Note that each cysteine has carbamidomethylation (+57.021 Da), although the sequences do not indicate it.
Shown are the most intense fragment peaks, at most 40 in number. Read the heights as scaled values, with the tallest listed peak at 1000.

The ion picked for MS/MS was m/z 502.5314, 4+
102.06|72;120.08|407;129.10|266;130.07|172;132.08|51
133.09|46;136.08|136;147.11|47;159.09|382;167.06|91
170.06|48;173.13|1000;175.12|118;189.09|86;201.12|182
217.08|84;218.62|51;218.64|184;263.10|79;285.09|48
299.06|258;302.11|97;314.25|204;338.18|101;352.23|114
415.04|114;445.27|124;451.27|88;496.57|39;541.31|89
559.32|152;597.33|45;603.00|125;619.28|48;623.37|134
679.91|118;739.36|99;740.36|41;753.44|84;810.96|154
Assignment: SLWDFLKLDVTTSIGRR
Estimated probability: 99%
Monoisotopic mass: 2006.0949 Da
Matched intensity: 56%
Cleavages seen: 8 of 16
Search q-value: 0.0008
Protein: Apolipoprotein B-100 (APOB, P04114)
Residues: 3683-3699
Residues whose order the peaks leave open: S1-L2, L8-D9, V10-R16
What each peak is:
ion	m/z
imm. F	120.08
imm. W	159.09
a_2	173.13
y_1	175.12
int TS	189.09
b_2	201.12
int DF	263.10
int WD	302.11
y_8(2+)	445.27
y_10(2+)	559.32
y_15(3+)	603.00
y_11(2+)	623.37
y_12(2+)	679.91
y_13(2+)	753.44
y_14(2+)	810.96

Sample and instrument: The material is from Homo sapiens. The peptides come from proteins digested with trypsin. Data were collected on Q Exactive.